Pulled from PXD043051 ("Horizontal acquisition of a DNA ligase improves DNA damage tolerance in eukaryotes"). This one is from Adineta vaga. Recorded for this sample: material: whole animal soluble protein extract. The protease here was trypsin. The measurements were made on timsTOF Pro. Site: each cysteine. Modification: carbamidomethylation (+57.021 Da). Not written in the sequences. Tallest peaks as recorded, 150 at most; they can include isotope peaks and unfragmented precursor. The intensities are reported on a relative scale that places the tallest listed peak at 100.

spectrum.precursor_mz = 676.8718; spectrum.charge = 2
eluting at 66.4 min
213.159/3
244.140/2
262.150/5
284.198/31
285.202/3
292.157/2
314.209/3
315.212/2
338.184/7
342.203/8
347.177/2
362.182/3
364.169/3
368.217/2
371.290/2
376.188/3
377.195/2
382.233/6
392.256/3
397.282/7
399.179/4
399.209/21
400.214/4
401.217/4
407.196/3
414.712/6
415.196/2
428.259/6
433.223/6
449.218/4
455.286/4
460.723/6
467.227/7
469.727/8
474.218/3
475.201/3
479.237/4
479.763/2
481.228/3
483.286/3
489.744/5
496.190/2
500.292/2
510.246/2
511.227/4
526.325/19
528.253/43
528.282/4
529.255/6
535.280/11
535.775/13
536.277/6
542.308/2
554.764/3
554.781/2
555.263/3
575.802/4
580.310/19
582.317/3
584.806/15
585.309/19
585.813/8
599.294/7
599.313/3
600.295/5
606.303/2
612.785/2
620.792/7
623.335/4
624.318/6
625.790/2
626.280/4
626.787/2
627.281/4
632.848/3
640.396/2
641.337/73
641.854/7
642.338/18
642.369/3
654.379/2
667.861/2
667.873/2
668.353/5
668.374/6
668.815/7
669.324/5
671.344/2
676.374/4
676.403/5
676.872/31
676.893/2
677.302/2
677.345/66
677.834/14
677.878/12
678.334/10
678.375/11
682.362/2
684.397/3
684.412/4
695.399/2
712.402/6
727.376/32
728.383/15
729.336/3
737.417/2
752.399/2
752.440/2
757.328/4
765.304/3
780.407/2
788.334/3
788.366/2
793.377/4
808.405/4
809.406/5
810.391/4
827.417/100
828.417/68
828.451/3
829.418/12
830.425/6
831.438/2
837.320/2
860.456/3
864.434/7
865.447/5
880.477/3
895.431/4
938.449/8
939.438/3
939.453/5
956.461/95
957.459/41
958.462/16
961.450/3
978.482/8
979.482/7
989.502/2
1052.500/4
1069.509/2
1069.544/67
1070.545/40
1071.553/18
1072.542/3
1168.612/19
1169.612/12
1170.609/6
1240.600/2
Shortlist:
1. ALVLEWLEHSR | 0.99
Modified residues: none | Formula: C62H97N17O17 | Calculated mass: 1351.7248 Da | Share of listed intensity explained: 64% | Measured neutral mass: 1351.729 Da | Order taken from the database: A1-L2, S10-R11
Ions assigned:
y2+	262.150
y3+	399.209
y4+	528.253
y5+	641.337
y6+	827.417
y7+	956.461
y8+	1069.544
y8++	535.280
y9+	1168.612
y9++	584.806
b3+	284.198
b4+	397.282
b5+	526.325
b6+	712.402
y2-H2O+	244.140
y4-H2O+	510.246
y4-NH3+	511.227
y5-H2O+	623.335
y5-NH3+	624.318
y6-H2O+	809.406
y6-NH3+	810.391
y7-H2O+	938.449
y7-NH3+	939.438
y7-H2O++	469.727
y9-H2O++	575.802
a6+	684.412
prec-H2O++	667.873
prec-NH3++	668.353
prec++	676.872
int. LV	213.159
int. VLE	342.203
int. LVLE	455.286
int. LEHS	467.227
int. VLEW	528.282
b3+ isotope	285.202
y3+ isotope	400.214
y4+ isotope	529.255
y9++ isotope	585.309
y9++ 2nd isotope	585.813
y5+ isotope	642.338
y6+ isotope	828.417
y6+ 2nd isotope	829.418
y6+ 3rd isotope	830.425
y7-H2O+ isotope	939.453
y7+ isotope	957.459
y7+ 2nd isotope	958.462
y8+ isotope	1070.545
y8+ 2nd isotope	1071.553
y9+ isotope	1169.612
y9+ 2nd isotope	1170.609